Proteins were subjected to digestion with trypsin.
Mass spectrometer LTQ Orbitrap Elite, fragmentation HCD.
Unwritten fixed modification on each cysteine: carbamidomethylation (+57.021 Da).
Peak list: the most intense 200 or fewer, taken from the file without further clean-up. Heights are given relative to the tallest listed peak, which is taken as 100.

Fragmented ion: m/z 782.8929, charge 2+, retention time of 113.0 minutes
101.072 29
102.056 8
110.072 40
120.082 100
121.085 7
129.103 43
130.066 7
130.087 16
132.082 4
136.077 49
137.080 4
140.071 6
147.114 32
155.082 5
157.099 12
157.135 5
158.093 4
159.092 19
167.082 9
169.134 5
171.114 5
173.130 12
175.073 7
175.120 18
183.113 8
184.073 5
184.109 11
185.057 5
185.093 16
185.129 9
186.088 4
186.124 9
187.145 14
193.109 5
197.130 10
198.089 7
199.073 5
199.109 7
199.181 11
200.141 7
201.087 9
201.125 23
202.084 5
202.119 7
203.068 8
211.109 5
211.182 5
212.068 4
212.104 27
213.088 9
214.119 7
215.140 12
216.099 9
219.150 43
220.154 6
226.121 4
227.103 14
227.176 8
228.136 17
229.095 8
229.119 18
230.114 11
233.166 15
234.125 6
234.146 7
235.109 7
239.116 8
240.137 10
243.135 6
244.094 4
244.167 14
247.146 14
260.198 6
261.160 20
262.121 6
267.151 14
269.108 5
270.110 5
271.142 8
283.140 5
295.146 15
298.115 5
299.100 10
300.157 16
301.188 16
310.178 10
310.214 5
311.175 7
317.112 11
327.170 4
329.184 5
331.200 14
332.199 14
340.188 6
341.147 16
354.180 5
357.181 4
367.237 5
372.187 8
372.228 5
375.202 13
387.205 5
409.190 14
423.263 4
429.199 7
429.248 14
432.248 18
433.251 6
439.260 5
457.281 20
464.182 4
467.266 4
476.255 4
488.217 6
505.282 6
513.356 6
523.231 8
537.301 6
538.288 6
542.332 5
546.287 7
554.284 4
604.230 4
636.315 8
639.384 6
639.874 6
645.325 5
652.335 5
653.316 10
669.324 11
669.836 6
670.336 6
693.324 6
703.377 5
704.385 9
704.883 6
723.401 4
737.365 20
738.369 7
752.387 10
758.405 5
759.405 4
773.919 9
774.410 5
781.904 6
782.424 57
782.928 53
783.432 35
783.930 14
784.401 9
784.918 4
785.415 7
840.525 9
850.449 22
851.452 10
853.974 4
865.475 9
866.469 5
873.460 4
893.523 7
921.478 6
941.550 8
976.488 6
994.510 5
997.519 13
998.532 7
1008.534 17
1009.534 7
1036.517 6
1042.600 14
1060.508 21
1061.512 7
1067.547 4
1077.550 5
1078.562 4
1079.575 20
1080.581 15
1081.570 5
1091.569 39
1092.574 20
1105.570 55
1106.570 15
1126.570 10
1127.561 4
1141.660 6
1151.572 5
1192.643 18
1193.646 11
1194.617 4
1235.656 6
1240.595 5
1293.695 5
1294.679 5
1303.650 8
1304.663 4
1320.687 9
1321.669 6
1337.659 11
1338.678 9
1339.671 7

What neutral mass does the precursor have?
1563.771 Da = 2 × (m/z − 1.00728).

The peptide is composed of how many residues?
Peptide length = 13 residues.

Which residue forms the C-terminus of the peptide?
R, that is, arginine.

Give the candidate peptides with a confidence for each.
LNPNEFLTLTSCR
Chance of being right: 0.90

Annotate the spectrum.
- 120.08: imm(F)
- 850.45: y7
- 737.37: y6
- 175.12: y1
- 228.14: b2
- 997.52: y8
- 1337.66: y11
- 851.45: y7 M+1
- 1126.57: y9
- 523.23: y4
- 636.32: y5
- 102.06: imm(E)
- 738.37: y6 M+1
- 200.14: a2
- 121.09: imm(F) M+1
- 1240.60: y10
- 211.11: b2-NH3
- 158.09: y1-NH3

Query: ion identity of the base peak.
m/z 120.082 is due to imm(F), that is, the immonium ion of phenylalanine.

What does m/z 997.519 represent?
The identity of the m/z 997.519 peak is y8: the last 8 residues (FLTLTSCR), charge 1+.

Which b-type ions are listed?
b2.

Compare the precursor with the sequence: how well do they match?
Calculation gives m/z 782.8930, hence an error of -0.2 ppm.